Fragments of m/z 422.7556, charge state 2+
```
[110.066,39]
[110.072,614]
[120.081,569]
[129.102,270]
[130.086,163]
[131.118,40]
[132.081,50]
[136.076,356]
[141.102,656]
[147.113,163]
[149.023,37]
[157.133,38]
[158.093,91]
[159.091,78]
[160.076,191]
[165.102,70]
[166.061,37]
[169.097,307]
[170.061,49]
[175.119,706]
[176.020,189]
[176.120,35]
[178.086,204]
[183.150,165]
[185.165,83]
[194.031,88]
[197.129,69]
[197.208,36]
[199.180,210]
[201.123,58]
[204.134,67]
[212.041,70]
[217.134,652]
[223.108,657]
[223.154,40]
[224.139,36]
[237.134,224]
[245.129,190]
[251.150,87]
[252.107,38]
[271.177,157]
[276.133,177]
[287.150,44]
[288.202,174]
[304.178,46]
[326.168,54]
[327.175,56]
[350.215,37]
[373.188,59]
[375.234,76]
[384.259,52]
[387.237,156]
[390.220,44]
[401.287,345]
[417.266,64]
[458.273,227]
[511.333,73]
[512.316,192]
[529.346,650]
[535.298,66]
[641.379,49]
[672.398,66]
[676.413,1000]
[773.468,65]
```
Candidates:
#1 APFQIIR [99%]
Error: -0.0 ppm | Share of listed intensity explained: 54% | Protein match: N-acetyltaurine hydrolase (PTER, Q96BW5) | Organism: Homo sapiens | Neutral mass: 843.497 Da
Identified fragments: 175.12 is y1, 288.20 is y2, 401.29 is y3, 529.35 is y4, 676.41 is y5, 773.47 is y6, 387.24 is y6^2+, 169.10 is b2, 158.09 is y1-NH3, 271.18 is y2-NH3, 384.26 is y3-NH3, 511.33 is y4-H2O, 512.32 is y4-NH3, 141.10 is a2, 217.13 is int. PF-CO, 245.13 is int. PF, 276.13 is int. FQ, 373.19 is int. PFQ, 120.08 is imm. F, 176.12 is y1 13C

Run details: The sample analysed here came from Homo sapiens. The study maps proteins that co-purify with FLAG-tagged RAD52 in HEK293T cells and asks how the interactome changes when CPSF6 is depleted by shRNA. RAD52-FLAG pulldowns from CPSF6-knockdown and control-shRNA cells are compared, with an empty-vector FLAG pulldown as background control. Experimental condition: strain: HEK293T; material: cells; genotype: control shRNA; extract: anti-FLAG immunoprecipitation. The peptides result from digestion with trypsin. The measurements used Q Exactive as the mass spectrometer and HCD for fragmentation.